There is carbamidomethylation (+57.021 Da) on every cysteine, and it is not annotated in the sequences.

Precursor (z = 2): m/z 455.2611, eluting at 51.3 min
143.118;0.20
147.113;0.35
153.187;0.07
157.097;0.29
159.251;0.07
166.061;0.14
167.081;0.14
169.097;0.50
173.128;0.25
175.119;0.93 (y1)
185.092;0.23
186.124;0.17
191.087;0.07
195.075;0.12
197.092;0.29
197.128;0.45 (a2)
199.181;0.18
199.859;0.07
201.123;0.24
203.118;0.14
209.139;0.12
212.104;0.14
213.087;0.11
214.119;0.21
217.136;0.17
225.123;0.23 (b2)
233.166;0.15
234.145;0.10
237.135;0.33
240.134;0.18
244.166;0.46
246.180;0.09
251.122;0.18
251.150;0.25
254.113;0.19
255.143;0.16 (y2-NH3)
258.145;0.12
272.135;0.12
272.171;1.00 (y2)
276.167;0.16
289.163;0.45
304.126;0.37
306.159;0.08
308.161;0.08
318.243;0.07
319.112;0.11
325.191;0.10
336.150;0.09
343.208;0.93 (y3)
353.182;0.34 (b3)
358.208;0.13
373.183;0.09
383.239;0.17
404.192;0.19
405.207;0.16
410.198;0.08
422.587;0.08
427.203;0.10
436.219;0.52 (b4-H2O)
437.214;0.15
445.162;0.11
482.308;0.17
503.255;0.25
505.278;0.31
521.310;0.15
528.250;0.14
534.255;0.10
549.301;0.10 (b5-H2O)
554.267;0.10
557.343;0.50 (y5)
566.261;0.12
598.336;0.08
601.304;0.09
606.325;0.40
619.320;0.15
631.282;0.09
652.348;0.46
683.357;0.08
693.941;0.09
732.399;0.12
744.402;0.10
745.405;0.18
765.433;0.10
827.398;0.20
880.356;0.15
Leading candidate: (-17.03)-QLQTLAPR, very high, 98%
Mods: cyclisation to pyroglutamate on the N-terminus | Elemental formula: C40H68N12O12 | Precursor mass error: -0.4 ppm | Intensity explained: 29% | Bond coverage: 5 of 7 | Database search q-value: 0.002 | Residues the ladder does not order: Q1-L2, T4-L5
Probably mixed in: GSLFFNPK [z=2] - y1 147.113, y2 244.166, b3 258.145, y3 358.208, y4 505.278, y5 652.348, y6 765.433

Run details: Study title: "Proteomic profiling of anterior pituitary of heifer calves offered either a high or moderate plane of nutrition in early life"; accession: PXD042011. Origin (species): Bos taurus. Recorded for this sample: material: anterior pituitary; treatment: high plane of nutrition; time: 21 weeks of age. Digestion protease: trypsin. Acquisition: HCD on Q Exactive HF.